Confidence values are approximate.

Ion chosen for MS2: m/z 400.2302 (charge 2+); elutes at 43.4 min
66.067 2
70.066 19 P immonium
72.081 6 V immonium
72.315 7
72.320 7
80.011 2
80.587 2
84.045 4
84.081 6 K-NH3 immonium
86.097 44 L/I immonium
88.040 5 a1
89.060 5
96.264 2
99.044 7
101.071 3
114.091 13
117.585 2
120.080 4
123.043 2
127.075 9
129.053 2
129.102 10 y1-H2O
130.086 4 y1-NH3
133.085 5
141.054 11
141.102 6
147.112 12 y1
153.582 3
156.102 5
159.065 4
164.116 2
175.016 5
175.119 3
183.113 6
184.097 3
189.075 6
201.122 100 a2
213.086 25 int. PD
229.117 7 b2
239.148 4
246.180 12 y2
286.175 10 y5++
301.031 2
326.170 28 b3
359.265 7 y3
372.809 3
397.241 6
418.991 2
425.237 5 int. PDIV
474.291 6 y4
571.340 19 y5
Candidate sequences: {"DLPDIVK": "99%"}
Modified residues: none
Chemical formula: C36H62N8O12
Theoretical neutral mass: 798.4487 Da
Precursor error: -3.6 ppm
Matched intensity: 69%
Backbone bonds with an ion: 5 of 6
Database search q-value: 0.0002
Protein match: Hydrogenase transcriptional regulatory protein (hoxA, A0A088N9I8)

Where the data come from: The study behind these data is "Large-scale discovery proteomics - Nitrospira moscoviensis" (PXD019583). In terms of species, the sample is from Nitrospira moscoviensis. Enzyme: trypsin. MS used: Q Exactive.